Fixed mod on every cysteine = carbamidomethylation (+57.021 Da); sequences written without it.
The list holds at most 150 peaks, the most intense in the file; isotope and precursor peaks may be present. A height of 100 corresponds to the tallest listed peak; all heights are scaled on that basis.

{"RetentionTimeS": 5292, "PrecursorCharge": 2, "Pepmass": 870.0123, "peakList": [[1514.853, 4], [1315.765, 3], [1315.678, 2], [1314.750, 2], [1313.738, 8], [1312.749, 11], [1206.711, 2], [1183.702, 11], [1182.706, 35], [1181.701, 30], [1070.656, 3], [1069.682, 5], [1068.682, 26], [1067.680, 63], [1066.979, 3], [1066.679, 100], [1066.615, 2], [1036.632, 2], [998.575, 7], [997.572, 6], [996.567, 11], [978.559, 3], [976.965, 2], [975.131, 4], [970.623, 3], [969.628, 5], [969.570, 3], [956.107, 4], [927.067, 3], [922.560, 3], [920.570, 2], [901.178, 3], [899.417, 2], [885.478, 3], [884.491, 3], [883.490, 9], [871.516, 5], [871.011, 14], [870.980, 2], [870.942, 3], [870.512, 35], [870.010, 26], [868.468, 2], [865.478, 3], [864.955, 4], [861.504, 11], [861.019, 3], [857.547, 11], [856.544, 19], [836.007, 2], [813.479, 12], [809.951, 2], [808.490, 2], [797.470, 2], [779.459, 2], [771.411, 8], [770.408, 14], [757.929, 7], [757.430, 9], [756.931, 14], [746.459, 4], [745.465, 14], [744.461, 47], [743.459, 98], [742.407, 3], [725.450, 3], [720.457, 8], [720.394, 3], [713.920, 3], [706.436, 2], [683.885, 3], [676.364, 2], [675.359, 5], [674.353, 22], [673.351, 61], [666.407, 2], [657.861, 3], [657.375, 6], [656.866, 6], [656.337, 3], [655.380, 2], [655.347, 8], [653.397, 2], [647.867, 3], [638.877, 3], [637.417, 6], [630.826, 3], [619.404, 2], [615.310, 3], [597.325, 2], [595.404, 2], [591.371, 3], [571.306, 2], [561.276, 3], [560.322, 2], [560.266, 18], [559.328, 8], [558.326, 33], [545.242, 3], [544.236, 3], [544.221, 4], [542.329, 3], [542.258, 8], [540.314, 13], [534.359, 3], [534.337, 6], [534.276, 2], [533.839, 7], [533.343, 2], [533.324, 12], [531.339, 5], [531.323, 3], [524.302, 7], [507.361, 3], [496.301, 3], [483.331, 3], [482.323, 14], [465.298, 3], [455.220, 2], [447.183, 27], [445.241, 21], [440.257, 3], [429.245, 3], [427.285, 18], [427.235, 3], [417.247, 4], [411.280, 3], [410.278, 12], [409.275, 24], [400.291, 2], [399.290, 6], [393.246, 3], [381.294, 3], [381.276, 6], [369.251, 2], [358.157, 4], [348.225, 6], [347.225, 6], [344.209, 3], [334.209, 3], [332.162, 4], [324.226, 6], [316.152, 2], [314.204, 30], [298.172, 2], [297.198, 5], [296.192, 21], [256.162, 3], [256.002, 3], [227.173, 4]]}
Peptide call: LLSLMDPLLPLSVLSK - almost certain, 99%
Calculated mass: 1738.0314 Da; Error: -12.3 ppm; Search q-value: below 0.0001; Measured neutral mass: 1738.010 Da
Peak identities: 227.173 (b2); 296.192 (b3-H2O); 297.198 (b3-H2O 13C); 298.172 (int(PLS)); 314.204 (b3); 324.226 (int(PLL)); 332.162 (int(SLM)); 347.225 (y3); 399.290 (a4); 400.291 (a4 13C); 409.275 (b4-H2O); 410.278 (b4-H2O 13C); 411.280 (b4-H2O 13C2); 427.285 (b4); 445.241 (int(LSLM)); 447.183 (int(SLMD)); 533.324 (y5); 533.839 (y10++); 534.337 (y10++ 13C); 534.359 (int(PLLPL)); 540.314 (b5-H2O); 558.326 (b5); 559.328 (b5 13C); 647.867 (y12-H2O++); 655.347 (b6-H2O); 656.866 (y12++); 673.351 (b6); 674.353 (b6 13C); 675.359 (b6 13C2); 676.364 (b6 13C3); 725.450 (y7-H2O); 742.407 (a7); 743.459 (y7); 744.461 (y7 13C); 745.465 (y7 13C2); 756.931 (y14++); 757.430 (y14++ 13C); 757.929 (y14++ 13C2); 770.408 (b7); 771.411 (b7 13C); 813.479 (y15++); 856.544 (y8); 857.547 (y8 13C); 861.019 (p-H2O++); 861.504 (p-NH3++); 865.478 (b8-H2O); 870.010 (p++); 870.512 (p++ 13C); 871.011 (p++ 13C2); 871.516 (p++ 13C3); 883.490 (b8); 884.491 (b8 13C); 969.628 (y9); 970.623 (y9 13C); 978.559 (b9-H2O); 996.567 (b9); 997.572 (b9 13C); 1066.679 (y10); 1067.680 (y10 13C); 1068.682 (y10 13C2); 1069.682 (y10 13C3); 1181.701 (y11); 1182.706 (y11 13C); 1183.702 (y11 13C2); 1206.711 (b11); 1312.749 (y12)

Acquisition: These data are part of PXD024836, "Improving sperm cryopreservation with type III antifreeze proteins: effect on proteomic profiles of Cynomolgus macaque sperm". The sample: organism: Macaca fascicularis; material: sperm. Proteins were digested with trypsin. Acquired on timsTOF Pro.